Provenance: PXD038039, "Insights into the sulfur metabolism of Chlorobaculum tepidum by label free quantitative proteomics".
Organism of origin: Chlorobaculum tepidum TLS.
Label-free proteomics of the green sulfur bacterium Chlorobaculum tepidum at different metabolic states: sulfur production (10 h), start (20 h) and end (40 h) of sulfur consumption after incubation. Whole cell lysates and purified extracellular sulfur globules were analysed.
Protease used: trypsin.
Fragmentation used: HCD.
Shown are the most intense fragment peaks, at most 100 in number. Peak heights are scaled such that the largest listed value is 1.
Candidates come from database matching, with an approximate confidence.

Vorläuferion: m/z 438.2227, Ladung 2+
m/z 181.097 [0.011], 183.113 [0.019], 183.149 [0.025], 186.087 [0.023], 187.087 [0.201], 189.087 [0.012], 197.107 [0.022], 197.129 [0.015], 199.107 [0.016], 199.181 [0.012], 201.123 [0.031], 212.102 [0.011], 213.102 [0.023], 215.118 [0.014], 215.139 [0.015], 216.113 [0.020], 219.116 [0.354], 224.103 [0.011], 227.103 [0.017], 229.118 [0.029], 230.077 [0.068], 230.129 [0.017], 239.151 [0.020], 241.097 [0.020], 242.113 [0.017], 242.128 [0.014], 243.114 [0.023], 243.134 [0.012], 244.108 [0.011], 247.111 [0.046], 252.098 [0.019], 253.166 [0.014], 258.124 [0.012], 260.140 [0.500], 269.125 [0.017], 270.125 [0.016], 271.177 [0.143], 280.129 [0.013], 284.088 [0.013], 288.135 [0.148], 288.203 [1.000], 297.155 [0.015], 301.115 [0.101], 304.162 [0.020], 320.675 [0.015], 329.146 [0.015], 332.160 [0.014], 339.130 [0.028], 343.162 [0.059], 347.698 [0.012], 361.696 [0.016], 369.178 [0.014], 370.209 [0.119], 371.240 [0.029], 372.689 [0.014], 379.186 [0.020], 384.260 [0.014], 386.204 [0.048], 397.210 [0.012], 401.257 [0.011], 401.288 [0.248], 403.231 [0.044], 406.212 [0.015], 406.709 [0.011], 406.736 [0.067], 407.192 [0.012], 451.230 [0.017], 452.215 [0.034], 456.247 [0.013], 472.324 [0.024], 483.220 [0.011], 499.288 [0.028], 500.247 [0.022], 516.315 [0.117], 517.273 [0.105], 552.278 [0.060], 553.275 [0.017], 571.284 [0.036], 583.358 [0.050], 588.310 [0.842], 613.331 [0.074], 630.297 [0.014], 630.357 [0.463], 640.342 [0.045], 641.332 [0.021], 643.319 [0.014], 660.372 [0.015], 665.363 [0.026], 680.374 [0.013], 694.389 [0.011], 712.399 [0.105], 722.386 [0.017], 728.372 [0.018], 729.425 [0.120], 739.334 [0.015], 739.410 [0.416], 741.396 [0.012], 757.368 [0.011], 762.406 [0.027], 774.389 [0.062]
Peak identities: 186.087 [internal AN]; 201.123 [internal DL-CO]; 229.118 [internal DL]; 230.077 [internal ND]; 230.129 [internal WA-CO]; 258.124 [internal WA]; 260.140 [a2]; 270.125 [b2-H2O]; 271.177 [y2-NH3]; 288.135 [b2]; 288.203 [y2]; 301.115 [internal AND]; 343.162 [internal NDL]; 379.186 [y6-NH3 2+]; 386.204 [y3-NH3]; 403.231 [y3]; 500.247 [y4-NH3]; 517.273 [y4]; 571.284 [y5-NH3]; 588.310 [y5]; 757.368 [y6-NH3]; 774.389 [y6]
Top hit: TWANDLR (99%)
PTMs: none
Molecular formula: C38H58N12O12
Mass error: +1.3 ppm
Intensity explained: 49%
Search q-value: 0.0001
From protein: Isopentenyl-diphosphate delta-isomerase (fni, Q8KFR5)
Organism: Chlorobaculum tepidum
Residues the ladder does not order: L6-R7